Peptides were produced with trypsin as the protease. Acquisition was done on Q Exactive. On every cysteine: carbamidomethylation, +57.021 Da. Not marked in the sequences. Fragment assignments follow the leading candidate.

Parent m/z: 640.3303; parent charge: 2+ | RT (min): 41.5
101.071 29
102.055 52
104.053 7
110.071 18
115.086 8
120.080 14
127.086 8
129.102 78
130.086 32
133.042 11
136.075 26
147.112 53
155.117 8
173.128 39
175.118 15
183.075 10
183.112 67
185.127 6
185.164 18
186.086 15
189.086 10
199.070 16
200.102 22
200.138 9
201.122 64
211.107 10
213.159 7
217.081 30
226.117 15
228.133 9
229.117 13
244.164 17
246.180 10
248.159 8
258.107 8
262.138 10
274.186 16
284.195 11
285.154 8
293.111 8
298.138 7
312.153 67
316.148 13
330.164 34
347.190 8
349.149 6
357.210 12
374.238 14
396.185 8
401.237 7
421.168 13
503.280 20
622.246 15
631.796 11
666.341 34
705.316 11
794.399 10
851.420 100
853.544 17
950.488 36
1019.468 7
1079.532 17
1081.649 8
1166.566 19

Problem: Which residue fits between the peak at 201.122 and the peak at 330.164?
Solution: Here the gap is 129.042, a match for glutamate (E) with its residue mass of 129.043.

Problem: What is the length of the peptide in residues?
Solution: 11 residues in total.

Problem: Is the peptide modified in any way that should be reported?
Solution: No, none.

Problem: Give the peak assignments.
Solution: y1 +K at 147.112 | y2 +V at 246.180 | y3 +Q at 374.238 | y4 +E at 503.280 | y5 +Y at 666.341 | y6 +Q at 794.399 | y7 +G at 851.420 | y8 +V at 950.488 | y9 +E at 1079.532 | y10 +S at 1166.566 | b2 +LS at 201.122 | b3 +E at 330.164 | y1-H2O at 129.102 | y1-NH3 at 130.086 | y3-NH3 at 357.210 | b2-H2O at 183.112 | b3-H2O at 312.153 | a2 at 173.128 | int. GQ at 186.086 | int. SE-CO at 189.086 | int. SE-H2O at 199.070 | int. QV-CO at 200.138 | int. EV-H2O at 211.107 | int. SE at 217.081 | int. QV at 228.133 | int. EV at 229.117 | int. EQ at 258.107 | int. VGQ at 285.154 | int. YE at 293.111 | int. SEV-H2O at 298.138 | int. SEV at 316.148 | int. GQY at 349.149 | int. QYE at 421.168 | immonium Q at 101.071 | immonium E at 102.055 | immonium Y at 136.075

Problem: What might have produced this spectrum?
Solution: LSEVGQYEQVK
Match probability: 0.99